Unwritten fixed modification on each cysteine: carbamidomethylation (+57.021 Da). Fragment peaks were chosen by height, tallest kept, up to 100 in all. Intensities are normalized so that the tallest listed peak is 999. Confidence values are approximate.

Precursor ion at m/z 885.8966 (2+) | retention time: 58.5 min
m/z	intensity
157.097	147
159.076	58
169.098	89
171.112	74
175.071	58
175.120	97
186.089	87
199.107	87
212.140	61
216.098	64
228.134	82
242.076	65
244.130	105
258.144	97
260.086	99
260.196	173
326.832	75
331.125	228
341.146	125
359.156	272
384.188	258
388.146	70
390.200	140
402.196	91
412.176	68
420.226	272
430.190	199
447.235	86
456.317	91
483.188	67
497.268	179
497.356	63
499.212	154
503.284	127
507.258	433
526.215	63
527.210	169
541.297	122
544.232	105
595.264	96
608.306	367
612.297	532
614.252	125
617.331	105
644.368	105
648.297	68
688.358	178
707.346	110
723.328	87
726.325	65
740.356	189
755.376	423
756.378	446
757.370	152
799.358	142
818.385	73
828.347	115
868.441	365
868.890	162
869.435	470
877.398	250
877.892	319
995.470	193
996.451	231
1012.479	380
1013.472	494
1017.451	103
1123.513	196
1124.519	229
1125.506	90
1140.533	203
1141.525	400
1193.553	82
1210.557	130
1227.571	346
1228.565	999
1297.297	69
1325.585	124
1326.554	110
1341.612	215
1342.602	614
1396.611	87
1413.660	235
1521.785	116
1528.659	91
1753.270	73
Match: VGSDANSQQEFTSCLK (near certain, 99%)
Formula: C72H115N21O29S
Matched intensity: 35%
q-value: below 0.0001
Organism: Cricetulus griseus
Observed mass: 1769.779 Da
Labelled peaks: 157.097 b(2), 242.076 int. GSD-18, 244.130 b(3), 260.086 int. GSD, 260.196 y(2), 331.125 int. GSDA, 341.146 b(4)-18, 359.156 b(4), 388.146 int. SDAN, 402.196 a(5), 412.176 b(5)-18, 420.226 y(3), 430.190 b(5), 507.258 y(4), 527.210 b(6)-17, 544.232 b(6), 608.306 y(5), 755.376 y(6), 877.398 p-17^2+, 877.892 p-17^2+ isotope, 1012.479 y(8), 1123.513 y(9)-17, 1124.519 y(9)-17 isotope, 1140.533 y(9), 1227.571 y(10), 1341.612 y(11)

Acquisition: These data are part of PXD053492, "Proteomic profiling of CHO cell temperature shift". Organism of origin: Cricetulus griseus. The sample: strain: CHO-K1 (monoclonal antibody producing); material: cells; medium: SFM-II; treatment: temperature shift to 31 °C. The protein sample was treated with trypsin for digestion. MS2 spectra: HCD, acquired on Orbitrap Eclipse.